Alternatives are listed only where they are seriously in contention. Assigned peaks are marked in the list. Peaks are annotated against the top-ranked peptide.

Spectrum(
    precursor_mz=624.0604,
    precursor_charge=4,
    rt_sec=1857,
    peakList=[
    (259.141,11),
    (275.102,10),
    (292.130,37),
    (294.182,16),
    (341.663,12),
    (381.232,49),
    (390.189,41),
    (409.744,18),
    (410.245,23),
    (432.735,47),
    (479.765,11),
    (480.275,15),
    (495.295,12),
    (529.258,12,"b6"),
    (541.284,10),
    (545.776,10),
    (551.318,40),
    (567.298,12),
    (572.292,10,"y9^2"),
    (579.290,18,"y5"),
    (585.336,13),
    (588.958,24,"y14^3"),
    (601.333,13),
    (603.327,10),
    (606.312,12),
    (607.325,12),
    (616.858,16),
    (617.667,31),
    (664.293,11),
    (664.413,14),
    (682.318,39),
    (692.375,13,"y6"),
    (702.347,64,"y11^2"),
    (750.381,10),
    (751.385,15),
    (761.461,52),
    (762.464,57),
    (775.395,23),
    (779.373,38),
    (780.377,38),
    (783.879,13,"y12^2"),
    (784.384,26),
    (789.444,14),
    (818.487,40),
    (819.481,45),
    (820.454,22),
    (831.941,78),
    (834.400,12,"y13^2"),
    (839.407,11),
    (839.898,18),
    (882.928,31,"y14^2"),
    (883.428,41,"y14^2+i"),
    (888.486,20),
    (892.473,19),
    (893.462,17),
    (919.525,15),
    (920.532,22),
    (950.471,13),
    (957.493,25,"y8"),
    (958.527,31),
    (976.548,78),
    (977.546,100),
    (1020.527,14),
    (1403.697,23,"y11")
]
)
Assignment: LDAASAVTPTYPYWHQLGFAER
Confidence: 0.90
Mods: none | Theoretical neutral mass: 2492.2125 Da | Precursor mass error: +0.0 ppm | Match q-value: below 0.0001 | Protein: Oxidoreductase, aldo/keto reductase family (MXAN_7043, Q1CWR7)
Apparently also in the isolation window: YQKFDPIGTGPLGTVFK (3+, m/z 623.34): b2 (292.13), y2 (294.18), y5 (551.32), b4 (567.30), b5 (682.32), y7 (761.46), b6 (779.37), y9 (919.53), y10 (976.55)

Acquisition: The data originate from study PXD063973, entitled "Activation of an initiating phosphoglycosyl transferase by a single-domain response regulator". Source species: Myxococcus xanthus DK 1622. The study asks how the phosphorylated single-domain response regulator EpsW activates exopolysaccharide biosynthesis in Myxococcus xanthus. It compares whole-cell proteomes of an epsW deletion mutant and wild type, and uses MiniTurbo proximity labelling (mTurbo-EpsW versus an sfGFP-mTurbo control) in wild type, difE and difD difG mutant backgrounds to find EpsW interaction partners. Recorded for this sample: strain: DK1622 background; material: cells. Proteolysis was carried out with trypsin. MS2 spectra: HCD, acquired on Orbitrap Exploris 480.